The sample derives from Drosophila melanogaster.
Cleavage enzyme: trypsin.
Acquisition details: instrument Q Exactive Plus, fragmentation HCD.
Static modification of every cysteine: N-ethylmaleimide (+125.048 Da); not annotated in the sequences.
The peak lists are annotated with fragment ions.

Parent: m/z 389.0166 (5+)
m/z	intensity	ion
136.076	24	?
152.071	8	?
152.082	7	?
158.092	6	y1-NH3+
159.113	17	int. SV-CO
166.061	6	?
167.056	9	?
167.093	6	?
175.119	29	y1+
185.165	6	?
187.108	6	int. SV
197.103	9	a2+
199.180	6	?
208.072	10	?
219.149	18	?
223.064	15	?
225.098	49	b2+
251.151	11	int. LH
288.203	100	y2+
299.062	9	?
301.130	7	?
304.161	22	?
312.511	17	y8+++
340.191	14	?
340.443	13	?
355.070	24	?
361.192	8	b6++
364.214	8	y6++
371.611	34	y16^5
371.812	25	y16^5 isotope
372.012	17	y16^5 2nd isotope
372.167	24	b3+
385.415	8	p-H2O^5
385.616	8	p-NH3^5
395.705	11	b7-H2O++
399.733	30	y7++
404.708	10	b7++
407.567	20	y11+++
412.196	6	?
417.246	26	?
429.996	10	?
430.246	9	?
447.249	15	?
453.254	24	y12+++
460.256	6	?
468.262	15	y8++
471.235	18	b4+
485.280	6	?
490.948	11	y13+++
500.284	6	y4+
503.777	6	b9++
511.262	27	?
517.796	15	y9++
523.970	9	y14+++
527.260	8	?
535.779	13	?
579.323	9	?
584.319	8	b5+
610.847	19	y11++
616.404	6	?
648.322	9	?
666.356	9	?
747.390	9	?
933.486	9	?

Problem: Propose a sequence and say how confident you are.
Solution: SHFVLHSVVHAARPDIR (0.99)